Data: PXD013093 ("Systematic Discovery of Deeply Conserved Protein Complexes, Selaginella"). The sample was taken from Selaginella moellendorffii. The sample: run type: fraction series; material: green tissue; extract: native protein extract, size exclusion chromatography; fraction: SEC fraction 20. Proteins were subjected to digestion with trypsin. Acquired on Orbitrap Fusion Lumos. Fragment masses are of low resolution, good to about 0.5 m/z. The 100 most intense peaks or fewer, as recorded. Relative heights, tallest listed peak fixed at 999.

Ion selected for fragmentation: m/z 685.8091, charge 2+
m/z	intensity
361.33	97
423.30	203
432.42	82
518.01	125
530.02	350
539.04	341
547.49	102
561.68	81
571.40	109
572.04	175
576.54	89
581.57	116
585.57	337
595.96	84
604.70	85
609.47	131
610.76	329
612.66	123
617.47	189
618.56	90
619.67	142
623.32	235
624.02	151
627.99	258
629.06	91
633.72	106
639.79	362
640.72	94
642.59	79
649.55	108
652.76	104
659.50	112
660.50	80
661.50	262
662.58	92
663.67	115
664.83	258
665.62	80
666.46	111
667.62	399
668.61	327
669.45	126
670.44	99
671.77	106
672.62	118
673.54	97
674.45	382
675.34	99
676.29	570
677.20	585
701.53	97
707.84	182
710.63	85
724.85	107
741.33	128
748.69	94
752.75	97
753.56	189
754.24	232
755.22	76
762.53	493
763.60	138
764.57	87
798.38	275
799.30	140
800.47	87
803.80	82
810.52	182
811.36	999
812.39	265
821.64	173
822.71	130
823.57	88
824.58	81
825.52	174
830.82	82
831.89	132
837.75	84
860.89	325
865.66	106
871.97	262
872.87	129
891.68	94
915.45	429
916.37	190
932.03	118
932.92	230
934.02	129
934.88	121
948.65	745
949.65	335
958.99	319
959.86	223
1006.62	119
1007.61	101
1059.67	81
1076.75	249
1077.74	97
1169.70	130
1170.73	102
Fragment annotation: 361.33 (y3+), 423.30 (b3+), 432.42 (y4+), 539.04 (y9++), 547.49 (y5+), 609.47 (b4+), 661.50 (y6+), 662.58 (y6+ isotope), 677.20 (p-H2O++), 710.63 (b5+), 762.53 (y7+), 763.60 (y7+ isotope), 948.65 (y8+), 949.65 (y8+ isotope), 1076.75 (y9+), 1077.74 (y9+ isotope)
Match: FFQWTNDAADR (almost certain, 99%)
PTMs: none
Calculated mass: 1369.6051 Da
Mass error: -1.1 ppm
Bonds covered: 7 of 10
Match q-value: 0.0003
Measured neutral mass: 1369.604 Da
Stretches of unproven order: A9-R11